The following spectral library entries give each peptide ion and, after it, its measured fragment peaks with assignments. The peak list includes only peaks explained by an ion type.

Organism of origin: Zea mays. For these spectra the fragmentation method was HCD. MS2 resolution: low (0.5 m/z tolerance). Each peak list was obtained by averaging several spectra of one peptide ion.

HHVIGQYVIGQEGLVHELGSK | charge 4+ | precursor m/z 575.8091
291.2   171 [y3] | 336.8   309 [b6++] | 374.3   218 [b3] | 418.4   370 [b7++] | 470.5   103 [y9++] |
487.4   214 [b4] | 533.4   198 [y5] | 627.6   923 [y12++] | 670.5   521 [y6] | 672.5   1000 [b6] |
673.4   313 [b6 M+1] | 684.2   776 [y13++] | 733.7   140 [y14++] | 769.5   376 [y7] | 770.5   127 [y7 M+1] |
818.5   70 [b7-NH3] | 835.5   793 [b7] | 836.5   307 [b7 M+1] | 882.6   96 [y8] | 934.6   263 [b8] |
935.6   138 [b8 M+1] | 939.6   450 [y9] | 940.6   199 [y9 M+1] | 1050.6   93 [y10-H2O] | 1068.7   348 [y10] |
1069.6   155 [y10 M+1] | 1253.7   178 [y12] | 1254.7   95 [y12 M+1]
Confidence: high, 99%

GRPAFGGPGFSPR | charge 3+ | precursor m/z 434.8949
157.1   97 [y1-H2O] | 175.2   149 [y1] | 197.2   202 [b2-NH3] | 214.2   118 [b2] | 255.2   215 [y2-NH3] |
272.2   118 [y2] | 330.8   253 [y6++] | 342.3   67 [y3-NH3] | 354.3   57 [a4] | 359.2   193 [y3] |
382.3   115 [b4] | 501.4   117 [a5] | 506.4   286 [y4] | 507.4   116 [y4 M+1] | 529.4   76 [b5] |
563.4   1000 [y5] | 564.4   195 [y5 M+1] | 586.4   133 [b6] | 643.4   559 [b7] | 644.4   107 [b7 M+1] |
660.4   218 [y6] | 774.5   66 [y8] | 797.5   60 [b9]
Confidence: high, 99%

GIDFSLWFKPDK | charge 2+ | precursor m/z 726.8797
147.1   341 [y1] | 286.2   615 [b3] | 359.2   1000 [y3] | 469.3   141 [y4-H2O] | 487.4   466 [y4] |
520.4   123 [b5] | 642.0   203 [y10++] | 820.6   662 [y6] | 821.5   209 [y6 M+1] | 933.6   341 [y7] |
1020.6   432 [y8] | 1021.6   275 [y8 M+1] | 1167.7   175 [y9] | 1282.7   224 [y10]
Confidence: high, 99%

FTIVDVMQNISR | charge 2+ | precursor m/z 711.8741
175.2   82 [y1] | 221.2   218 [a2] | 231.1   338 [b2-H2O] | 249.2   235 [b2] | 262.2   87 [y2] |
344.2   325 [b3-H2O] | 362.3   60 [b3] | 375.3   87 [y3] | 489.4   106 [y4] | 558.4   59 [b5-H2O] |
617.4   184 [y5] | 748.5   482 [y6] | 749.5   120 [y6 M+1] | 847.6   433 [y7] | 848.5   122 [y7 M+1] |
945.5   58 [y8-NH3] | 962.5   1000 [y8] | 963.5   263 [y8 M+1] | 1061.6   769 [y9] | 1062.6   264 [y9 M+1] |
1174.7   235 [y10] | 1175.8   98 [y10 M+1]
Confidence: high, 99%